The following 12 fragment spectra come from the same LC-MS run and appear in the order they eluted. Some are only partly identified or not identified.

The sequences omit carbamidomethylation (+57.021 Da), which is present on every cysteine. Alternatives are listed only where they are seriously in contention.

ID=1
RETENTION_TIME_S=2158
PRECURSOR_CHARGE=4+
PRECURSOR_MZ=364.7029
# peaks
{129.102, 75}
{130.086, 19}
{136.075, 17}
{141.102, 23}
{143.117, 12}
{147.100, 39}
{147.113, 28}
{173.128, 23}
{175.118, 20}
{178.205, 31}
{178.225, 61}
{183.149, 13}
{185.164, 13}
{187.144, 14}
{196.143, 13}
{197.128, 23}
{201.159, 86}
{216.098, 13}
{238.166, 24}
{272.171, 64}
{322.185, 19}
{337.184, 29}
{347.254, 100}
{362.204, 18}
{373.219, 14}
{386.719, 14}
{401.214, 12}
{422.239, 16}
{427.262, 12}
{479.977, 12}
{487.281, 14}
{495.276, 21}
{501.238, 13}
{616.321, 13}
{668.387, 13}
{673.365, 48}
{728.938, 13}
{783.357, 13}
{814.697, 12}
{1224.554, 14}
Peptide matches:
- QLEK[GG]AVSGKEPR	0.99
Calculated mass: 1454.7841 Da
Cleavages seen: 6 of 11
Protein: 26S proteasome non-ATPase regulatory subunit 3 (PSMD3, O43242)
Protein positions: 81-92
Organism: Homo sapiens
Residues whose order the peaks leave open: Q1-K4, S7-K9
Annotation:
y2: 272.171
y6: 673.365
y6++: 337.184
y1: 175.118
y8++: 422.239
y7++: 386.719
y3: 401.214

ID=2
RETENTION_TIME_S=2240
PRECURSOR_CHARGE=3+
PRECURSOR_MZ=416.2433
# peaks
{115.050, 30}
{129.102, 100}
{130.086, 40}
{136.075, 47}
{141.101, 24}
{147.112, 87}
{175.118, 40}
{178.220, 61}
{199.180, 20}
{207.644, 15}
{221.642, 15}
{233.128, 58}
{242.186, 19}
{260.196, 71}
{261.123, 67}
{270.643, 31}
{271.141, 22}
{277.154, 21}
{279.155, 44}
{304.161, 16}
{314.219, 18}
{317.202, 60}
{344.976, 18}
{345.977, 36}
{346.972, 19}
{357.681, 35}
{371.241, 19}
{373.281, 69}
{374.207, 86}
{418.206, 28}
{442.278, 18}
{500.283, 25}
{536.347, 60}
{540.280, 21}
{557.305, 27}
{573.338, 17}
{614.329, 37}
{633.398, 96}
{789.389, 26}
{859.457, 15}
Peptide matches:
- K[GG]KQDPYLLK	0.55
- KK[GG]QDPYLLK	0.45
Protein: Transducin beta-like protein 2 (TBL2, Q9Y4P3)
Protein positions: 314-322
Organism: Homo sapiens
Annotation for the leading candidate:
y1-H2O: 129.102
y5: 633.398
y1: 147.112
PYL internal: 374.207
y2: 260.196
y3: 373.281
y5++: 317.202
y4: 536.347
immonium Y: 136.075
y1-NH3: 130.086
b4: 614.329
y2-H2O: 242.186
b2: 371.241
y7-NH3: 859.457

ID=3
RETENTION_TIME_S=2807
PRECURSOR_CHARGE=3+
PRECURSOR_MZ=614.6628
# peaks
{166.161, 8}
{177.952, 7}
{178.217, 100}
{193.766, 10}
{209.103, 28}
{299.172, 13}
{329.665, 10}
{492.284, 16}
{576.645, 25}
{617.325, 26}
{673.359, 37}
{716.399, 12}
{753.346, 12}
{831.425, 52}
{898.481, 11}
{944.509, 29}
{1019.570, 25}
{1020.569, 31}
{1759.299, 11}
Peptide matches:
- KGAAVDGGK[GG]LDVGNAEVK	0.55
Annotation:
y8: 831.425
y9: 944.509
y6: 617.325
GAAV internal: 299.172
y7: 716.399
b9: 898.481

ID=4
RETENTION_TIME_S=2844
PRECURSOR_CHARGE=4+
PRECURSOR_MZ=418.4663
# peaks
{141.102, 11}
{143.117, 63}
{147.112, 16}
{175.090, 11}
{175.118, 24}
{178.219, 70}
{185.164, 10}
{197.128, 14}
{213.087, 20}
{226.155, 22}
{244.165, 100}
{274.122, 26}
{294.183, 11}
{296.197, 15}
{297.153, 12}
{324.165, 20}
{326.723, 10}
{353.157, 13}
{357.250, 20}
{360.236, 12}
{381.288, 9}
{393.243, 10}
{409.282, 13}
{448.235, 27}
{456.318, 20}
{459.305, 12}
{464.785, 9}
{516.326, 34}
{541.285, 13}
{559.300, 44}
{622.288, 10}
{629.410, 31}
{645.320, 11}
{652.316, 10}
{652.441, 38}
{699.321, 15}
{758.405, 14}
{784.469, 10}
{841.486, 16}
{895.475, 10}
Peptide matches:
- MASGHAFQPDLVK[GG]R	0.90
Calculated mass: 1669.8359 Da
Cleavages seen: 4 of 13
Protein: Acetoacetyl-CoA synthetase (AACS, Q86V21)
Protein positions: 589-602
Organism: Homo sapiens
Residues whose order the peaks leave open: M1-Q8, P9-D10, V12-K13
Annotation:
y3: 516.326
y4: 629.410
y1: 175.118
y6: 841.486
a2: 175.090

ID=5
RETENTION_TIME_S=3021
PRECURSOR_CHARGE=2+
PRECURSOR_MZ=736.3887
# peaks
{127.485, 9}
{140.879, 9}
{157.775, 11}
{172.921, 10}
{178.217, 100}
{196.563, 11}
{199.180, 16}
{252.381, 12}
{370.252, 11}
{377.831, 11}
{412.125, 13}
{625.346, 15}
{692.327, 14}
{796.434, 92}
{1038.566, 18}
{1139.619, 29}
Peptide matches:
- FGQTK[GG]PVYVYR	0.90
Calculated mass: 1470.7619 Da
Cleavages seen: 3 of 10
Protein: Transcriptional regulator ATRX (ATRX, P46100)
Protein positions: 2154-2164
Organism: Homo sapiens
Residues whose order the peaks leave open: F1-Q3, P6-R11
Annotation:
y6: 796.434
y8: 1139.619
y7: 1038.566
y9-H2O++: 625.346

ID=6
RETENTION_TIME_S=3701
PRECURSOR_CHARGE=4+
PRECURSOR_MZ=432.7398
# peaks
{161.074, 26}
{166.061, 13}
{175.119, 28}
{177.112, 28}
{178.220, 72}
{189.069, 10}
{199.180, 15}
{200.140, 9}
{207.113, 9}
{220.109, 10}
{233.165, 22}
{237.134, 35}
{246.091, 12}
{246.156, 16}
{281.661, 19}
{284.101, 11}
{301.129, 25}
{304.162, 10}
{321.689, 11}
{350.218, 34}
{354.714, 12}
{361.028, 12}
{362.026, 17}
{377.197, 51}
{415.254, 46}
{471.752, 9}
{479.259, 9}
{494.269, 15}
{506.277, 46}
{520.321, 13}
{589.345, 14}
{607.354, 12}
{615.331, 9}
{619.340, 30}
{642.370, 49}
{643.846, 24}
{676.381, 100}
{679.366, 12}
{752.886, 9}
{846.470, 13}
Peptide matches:
- VHILGSFQNIK[GG]MAR	0.99
Calculated mass: 1726.9301 Da
Cleavages seen: 9 of 13
Protein: RNA-binding protein PNO1 (PNO1, Q9NRX1)
Protein positions: 209-222
Organism: Homo sapiens
Residues whose order the peaks leave open: V1-H2, L4-G5, F7-Q8, N9-I10
Annotation:
b11++: 676.381
y3: 377.197
b2: 237.134
b3: 350.218
y4: 619.340
y1: 175.119
y2: 246.156
b6-H2O: 589.345
y6: 846.470
b5: 520.321
b6: 607.354
y4+++: 207.113

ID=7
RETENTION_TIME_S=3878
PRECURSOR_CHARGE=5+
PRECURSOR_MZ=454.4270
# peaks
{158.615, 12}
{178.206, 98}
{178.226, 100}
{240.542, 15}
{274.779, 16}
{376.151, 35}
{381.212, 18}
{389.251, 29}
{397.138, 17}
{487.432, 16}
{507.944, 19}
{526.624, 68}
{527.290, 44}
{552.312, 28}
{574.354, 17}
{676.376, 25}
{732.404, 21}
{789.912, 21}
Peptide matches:
- WEPYDPEKKWDK[GG]YTIR	0.30
- WEPYDPEK[GG]KWDKYTIR	0.30
- WEPYDPEKK[GG]WDKYTIR	0.30
Protein: Protein FAM50A (FAM50A, Q14320)
Protein positions: 324-339
Organism: Homo sapiens
Annotation for the leading candidate:
y11+++: 526.624
PYD internal: 376.151
y3: 389.251
y4: 552.312
y9++: 676.376

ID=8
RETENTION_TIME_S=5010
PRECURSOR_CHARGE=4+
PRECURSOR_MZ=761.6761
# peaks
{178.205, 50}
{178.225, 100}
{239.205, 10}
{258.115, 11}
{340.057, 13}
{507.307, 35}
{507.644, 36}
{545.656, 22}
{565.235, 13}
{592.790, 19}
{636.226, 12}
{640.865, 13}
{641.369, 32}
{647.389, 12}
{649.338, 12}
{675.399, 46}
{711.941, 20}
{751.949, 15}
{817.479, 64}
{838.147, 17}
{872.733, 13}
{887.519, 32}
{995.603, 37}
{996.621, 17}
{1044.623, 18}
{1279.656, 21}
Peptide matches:
- EGAQFSSHLINLLNPKGK[GG]PANQLLALR	0.35
- EGAQFSSHLINLLNPK[GG]GKPANQLLALR	0.25
Annotation for the leading candidate:
y14++: 817.479
y9: 995.603
y13+++ iso1: 507.644
y13+++: 507.307
b12-H2O: 1279.656
y12++: 711.941
b11++: 592.790
y13-NH3++: 751.949
b12++: 649.338

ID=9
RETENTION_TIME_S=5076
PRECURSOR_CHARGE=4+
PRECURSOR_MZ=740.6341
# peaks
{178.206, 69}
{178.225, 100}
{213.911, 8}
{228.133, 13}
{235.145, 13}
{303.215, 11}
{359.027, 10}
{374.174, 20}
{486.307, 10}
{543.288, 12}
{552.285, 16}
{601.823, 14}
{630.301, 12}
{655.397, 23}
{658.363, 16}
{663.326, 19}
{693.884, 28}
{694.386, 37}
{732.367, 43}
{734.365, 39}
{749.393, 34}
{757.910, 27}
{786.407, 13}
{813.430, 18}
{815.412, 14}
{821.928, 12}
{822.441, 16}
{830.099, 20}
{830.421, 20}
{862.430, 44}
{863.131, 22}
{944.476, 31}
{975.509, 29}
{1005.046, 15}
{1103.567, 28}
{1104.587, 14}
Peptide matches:
- [Gln->pyro-Glu]-QVYVDKVEK[GG]MQQALVQLQAACEKR	0.85
- [Gln->pyro-Glu]-QVYVDK[GG]VEKMQQALVQLQAACEKR	0.15
Calculated mass: 2958.5055 Da
Cleavages seen: 12 of 23
Protein: Angiomotin (AMOT, Q4VCS5)
Protein positions: 597-620
Organism: Homo sapiens
Residues whose order the peaks leave open: Q1-Y3, V4-E8, K9-Q11, A20-E22, K23-R24
Annotation for the leading candidate:
y7: 862.430
y6: 734.365
y12++ iso1: 694.386
y13-NH3++: 749.393
b8: 944.476
y8: 975.509
y9: 1103.567
y12++: 693.884
y13++: 757.910
b3: 374.174
y5: 663.326
y14-NH3++: 813.430
y11++: 658.363
y9++: 552.285
y10++: 601.823
b18-H2O++: 1104.587
VQ internal: 228.133
K[GG]MQQ internal: 630.301
y9-H2O++: 543.288
y2: 303.215

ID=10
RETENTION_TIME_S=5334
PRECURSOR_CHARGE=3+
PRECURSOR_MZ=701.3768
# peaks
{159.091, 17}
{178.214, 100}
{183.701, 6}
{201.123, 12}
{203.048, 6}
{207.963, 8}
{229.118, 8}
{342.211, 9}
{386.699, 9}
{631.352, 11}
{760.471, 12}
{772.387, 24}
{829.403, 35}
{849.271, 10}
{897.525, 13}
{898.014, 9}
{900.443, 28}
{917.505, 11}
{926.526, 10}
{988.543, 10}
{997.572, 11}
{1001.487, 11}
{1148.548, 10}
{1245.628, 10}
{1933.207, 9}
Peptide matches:
- DLLK[GG]GSLLFTAGPLEEER	0.90
Calculated mass: 2101.1055 Da
Cleavages seen: 6 of 17
Protein: Biliverdin reductase A (BLVRA, P53004)
Protein positions: 144-161
Organism: Homo sapiens
Residues whose order the peaks leave open: D1-L2, L3-L8, P13-R18
Annotation:
y7: 829.403
y8: 900.443
y6: 772.387
a2: 201.123
y9: 1001.487
y10: 1148.548
y6++: 386.699
b2: 229.118

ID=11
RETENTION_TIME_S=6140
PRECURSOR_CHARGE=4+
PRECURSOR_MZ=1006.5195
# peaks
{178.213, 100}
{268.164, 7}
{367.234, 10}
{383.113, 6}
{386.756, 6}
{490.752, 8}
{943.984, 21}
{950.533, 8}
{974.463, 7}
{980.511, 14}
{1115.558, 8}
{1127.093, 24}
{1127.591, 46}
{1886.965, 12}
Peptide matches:
- THLSEEVLAMLSASSTLPAVVPAGCSSK[GG]IQPLDVCIK	0.45
- THLSEEVLAMLSASSTLPAVVPAGCSSKIQPLDVCIK[GG]	0.15
Annotation for the leading candidate:
y20++ iso1: 1127.591
y20++: 1127.093
y16++: 943.984
b9: 980.511
y16: 1886.965
PAVV internal: 367.234
b9++: 490.752

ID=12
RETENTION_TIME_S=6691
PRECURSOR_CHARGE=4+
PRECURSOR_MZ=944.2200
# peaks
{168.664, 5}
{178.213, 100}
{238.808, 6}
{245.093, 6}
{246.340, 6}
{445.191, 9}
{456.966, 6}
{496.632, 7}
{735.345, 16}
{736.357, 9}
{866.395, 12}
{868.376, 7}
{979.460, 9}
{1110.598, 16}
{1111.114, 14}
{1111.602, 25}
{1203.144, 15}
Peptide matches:
- GCQVNQDYFASVNAPSNPPRPAIVVLLMSMVNER	0.60
Annotation:
y6: 735.345
y20++: 1110.598
y22++: 1203.144
y7: 866.395
y8: 979.460
b4: 445.191

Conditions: Origin (species): Homo sapiens. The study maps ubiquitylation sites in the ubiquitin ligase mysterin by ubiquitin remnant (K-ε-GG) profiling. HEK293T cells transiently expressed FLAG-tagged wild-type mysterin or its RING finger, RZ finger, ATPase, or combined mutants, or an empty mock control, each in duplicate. Sample conditions: strain: HEK293T; material: cells; genotype: mysterin RING finger mutant (H4014N) overexpression; extract: K-ε-GG ubiquitin remnant peptide enrichment. The sample was digested using trypsin. Instrument used: Orbitrap Fusion Lumos. Fragmentation used: HCD.